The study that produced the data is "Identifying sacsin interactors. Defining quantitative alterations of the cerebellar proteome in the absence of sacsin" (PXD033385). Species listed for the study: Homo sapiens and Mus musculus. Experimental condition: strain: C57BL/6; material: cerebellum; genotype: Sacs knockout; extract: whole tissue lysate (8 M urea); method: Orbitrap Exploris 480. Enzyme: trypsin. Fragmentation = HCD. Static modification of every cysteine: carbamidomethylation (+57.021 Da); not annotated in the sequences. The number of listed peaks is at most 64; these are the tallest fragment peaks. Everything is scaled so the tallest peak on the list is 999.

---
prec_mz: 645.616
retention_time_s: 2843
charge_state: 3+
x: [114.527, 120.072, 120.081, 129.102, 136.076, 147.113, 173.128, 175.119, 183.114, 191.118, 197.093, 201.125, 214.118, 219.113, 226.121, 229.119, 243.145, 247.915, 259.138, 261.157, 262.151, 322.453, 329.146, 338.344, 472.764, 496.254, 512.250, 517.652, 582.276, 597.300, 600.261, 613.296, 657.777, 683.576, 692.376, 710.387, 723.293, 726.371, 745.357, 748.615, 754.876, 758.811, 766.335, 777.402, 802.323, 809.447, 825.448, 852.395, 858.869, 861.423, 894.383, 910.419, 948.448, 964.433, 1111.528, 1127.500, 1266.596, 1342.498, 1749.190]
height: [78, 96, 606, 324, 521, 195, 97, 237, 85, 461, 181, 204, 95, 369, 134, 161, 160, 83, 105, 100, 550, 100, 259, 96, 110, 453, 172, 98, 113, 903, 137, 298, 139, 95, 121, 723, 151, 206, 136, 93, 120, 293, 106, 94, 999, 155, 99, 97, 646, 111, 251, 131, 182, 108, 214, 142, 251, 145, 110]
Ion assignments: [(175.119, "y1+ +R"), (262.151, "y2+ +S"), (600.261, "y9++"), (657.777, "y10++ +D"), (723.293, "y11++ +M"), (758.811, "y12++ +A"), (802.323, "y13++ +S"), (858.869, "y14++ +L"), (894.383, "y15++ +A"), (219.113, "b2+ +FA"), (191.118, "a2+"), (120.081, "immonium F"), (136.076, "immonium Y")]
Putative peptide: FALSAMDMEQRDYDSR
ID confidence: 99%
PTMs: none
Elemental formula: C80H123N23O29S2
Calculated mass: 1933.8298 Da
Explained intensity: 40%
Cleavages seen: 9 of 15
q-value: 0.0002
Measured neutral mass: 1933.826 Da
Order not fixed by the main ion series: M8-D14